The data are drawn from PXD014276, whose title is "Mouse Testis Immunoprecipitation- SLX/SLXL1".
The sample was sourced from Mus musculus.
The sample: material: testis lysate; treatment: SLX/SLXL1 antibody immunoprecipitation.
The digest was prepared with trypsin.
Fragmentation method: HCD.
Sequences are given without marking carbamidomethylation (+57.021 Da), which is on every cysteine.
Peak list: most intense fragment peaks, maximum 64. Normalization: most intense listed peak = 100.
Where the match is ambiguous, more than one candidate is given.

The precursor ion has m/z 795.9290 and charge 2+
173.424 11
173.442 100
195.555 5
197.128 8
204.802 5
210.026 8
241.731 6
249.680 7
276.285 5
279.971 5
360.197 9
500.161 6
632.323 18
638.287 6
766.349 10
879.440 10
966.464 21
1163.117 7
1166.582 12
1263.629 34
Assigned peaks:
  360.197 y4
  638.287 y6
  766.349 y7
  879.440 y8
  966.464 y9
  1166.582 y11
  1263.629 y12
  632.323 y12²⁺
  197.128 b2-H2O
Sequences that fit: {"LTLPSLSLQYDGAGR": 0.99}
Calculated monoisotopic mass: 1589.8413 Da
Matched intensity: 43%
Protein: Alpha-N-acetylgalactosaminide alpha-2,6-sialyltransferase 2 (St6galnac2, C0J8I2)
Protein positions: 267-281
Species: Mus musculus
Measured neutral mass: 1589.843 Da
Order not fixed by the main ion series: L1-L3, S5-L6, Y10-D11, G12-R15